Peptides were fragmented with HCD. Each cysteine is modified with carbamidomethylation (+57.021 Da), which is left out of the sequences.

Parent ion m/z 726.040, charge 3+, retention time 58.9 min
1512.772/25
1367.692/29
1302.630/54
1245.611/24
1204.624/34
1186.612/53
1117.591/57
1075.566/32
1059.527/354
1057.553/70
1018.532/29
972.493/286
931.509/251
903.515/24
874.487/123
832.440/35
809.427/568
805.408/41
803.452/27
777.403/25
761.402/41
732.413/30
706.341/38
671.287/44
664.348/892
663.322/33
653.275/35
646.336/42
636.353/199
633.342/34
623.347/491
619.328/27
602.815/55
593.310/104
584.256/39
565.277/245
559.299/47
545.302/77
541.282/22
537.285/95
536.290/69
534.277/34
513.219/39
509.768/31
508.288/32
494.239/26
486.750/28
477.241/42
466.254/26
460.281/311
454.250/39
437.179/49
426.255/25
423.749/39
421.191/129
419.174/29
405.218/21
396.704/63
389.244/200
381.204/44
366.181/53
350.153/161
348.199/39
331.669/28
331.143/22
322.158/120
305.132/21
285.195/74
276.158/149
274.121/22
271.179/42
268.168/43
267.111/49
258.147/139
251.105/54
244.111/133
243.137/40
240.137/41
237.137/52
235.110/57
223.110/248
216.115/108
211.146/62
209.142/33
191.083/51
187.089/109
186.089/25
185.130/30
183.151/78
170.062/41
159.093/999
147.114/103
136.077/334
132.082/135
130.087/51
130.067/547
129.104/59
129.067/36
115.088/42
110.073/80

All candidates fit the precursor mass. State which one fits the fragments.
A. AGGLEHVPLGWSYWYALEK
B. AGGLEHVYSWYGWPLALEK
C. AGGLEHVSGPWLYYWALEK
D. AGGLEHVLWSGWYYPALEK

Select A (AGGLEHVPLGWSYWYALEK). Totals of matched b and y ions: 27 for A, 9 for B, 16 for C and 9 for D.

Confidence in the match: firm
Interpreted peaks: 159.093 W immonium, 664.348 b7, 809.427 y6, 623.347 y5, 1059.527 y8, 136.077 Y immonium, 460.281 y4, 972.493 y7, 931.509 b10, 223.110 int(SY-CO), 565.277 b6, 389.244 y3, 636.353 a7, 350.153 int(YW), 276.158 y2, 258.147 y2-H2O, 244.111 int(GW), 421.191 int(WYA), 874.487 b9, 322.158 int(YW-CO), 216.115 int(GW-CO), 147.114 y1, 537.285 a6, 110.073 H immonium, 183.151 int(PL-CO), 396.704 y6-NH3^2, 211.146 int(PL), 129.104 y1-H2O, 235.110 int(YA), 1117.591 b11, 602.815 b12^2, 251.105 int(SY), 1302.630 y10, 366.181 int(EHV), 1186.612 b12-H2O, 237.137 int(HV), 130.087 y1-NH3, 267.111 int(EH), 559.299 b11^2, 381.204 b8^2, 268.168 int(PLG), 646.336 b7-H2O, 477.241 int(YALE), 761.402 b8, 243.137 int(LE), 584.256 int(YWYA), 513.219 int(YWY), 454.250 int(PLGW), 129.067 b2, 1204.624 b12, 534.277 int(WYAL), 209.142 int(HV-CO), 185.130 int(AL), 1367.692 b13, 486.750 y7^2, 466.254 b10^2, 186.089 b3, 1512.772 y12, 903.515 a10, 1245.611 y9, 274.121 int(WS), 541.282 int(PLGWS), 331.143 int(GWS), 405.218 y6^2